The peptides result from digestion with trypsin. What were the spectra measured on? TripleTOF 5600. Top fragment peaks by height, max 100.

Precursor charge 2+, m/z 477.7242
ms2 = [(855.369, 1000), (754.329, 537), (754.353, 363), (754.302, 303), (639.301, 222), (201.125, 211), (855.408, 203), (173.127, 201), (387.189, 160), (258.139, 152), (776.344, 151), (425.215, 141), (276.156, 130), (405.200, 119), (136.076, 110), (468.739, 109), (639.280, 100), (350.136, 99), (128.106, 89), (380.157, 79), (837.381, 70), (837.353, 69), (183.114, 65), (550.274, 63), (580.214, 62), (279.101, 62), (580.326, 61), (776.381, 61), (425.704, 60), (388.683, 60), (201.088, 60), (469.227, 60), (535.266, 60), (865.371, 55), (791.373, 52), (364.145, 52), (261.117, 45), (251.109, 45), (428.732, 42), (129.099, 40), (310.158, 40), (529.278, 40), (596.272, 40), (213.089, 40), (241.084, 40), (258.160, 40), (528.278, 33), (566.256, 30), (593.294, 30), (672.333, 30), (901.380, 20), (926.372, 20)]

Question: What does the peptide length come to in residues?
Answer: Peptide length = 8 residues.

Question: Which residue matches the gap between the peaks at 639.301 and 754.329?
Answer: The interval measures 115.028 and matches aspartate (D), residue mass 115.027.

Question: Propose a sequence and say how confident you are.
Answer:
  VTDYAEEK (secure, 99%)

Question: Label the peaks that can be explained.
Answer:
imm(Y)	136.076
a2	173.127
b2-18	183.114
internal AE	201.088
b2	201.125
y2	276.156
internal DYA	350.136
y3-18	387.189
y3	405.200
y5	639.301
y6	754.329
y7	855.369

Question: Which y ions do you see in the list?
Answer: y2, y3, y5, y6 and y7.

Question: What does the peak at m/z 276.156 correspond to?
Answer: It is y2 at m/z 276.156: the last 2 residues (EK), charge 1+.